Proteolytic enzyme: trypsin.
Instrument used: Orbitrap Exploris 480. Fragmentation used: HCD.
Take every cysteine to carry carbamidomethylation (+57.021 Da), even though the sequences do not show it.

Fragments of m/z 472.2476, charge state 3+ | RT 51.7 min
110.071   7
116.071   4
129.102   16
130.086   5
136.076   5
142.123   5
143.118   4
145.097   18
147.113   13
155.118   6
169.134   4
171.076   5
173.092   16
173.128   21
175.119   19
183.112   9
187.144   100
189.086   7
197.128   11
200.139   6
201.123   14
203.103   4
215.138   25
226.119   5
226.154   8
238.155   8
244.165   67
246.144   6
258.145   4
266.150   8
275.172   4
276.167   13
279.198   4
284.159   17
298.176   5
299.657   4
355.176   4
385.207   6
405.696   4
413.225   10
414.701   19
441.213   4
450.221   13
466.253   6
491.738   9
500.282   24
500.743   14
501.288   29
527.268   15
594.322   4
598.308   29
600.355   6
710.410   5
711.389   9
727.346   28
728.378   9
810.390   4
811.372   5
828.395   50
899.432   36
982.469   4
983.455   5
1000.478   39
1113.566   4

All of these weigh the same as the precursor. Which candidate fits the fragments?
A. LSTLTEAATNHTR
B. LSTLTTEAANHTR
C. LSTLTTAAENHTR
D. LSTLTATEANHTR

Candidate D. Matching b and y ions: 10 for A, 12 for B, 11 for C and 15 for D.

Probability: 0.99
Ions assigned: y1 175.119 | y2 276.167 | y3 413.225 | y4 527.268 | y5 598.308 | y5^2+ 299.657 | y6 727.346 | y7 828.395 | y7^2+ 414.701 | y8 899.432 | y8^2+ 450.221 | y9 1000.478 | y9^2+ 500.743 | y10 1113.566 | b2 201.123 | y6-18^2+ 355.176 | y7-18 810.390 | y7-17 811.372 | y7-18^2+ 405.696 | y8-18^2+ 441.213 | y9-18 982.469 | y9-17 983.455 | y9-18^2+ 491.738 | b2-18 183.112 | b3-18 284.159 | a2 173.128 | TA-28 internal 145.097 | ST-18 internal 171.076 | TA internal 173.092 | TL-28 internal 187.144 | ST internal 189.086 | TL-18 internal 197.128 | TL internal 215.138 | imm. H 110.071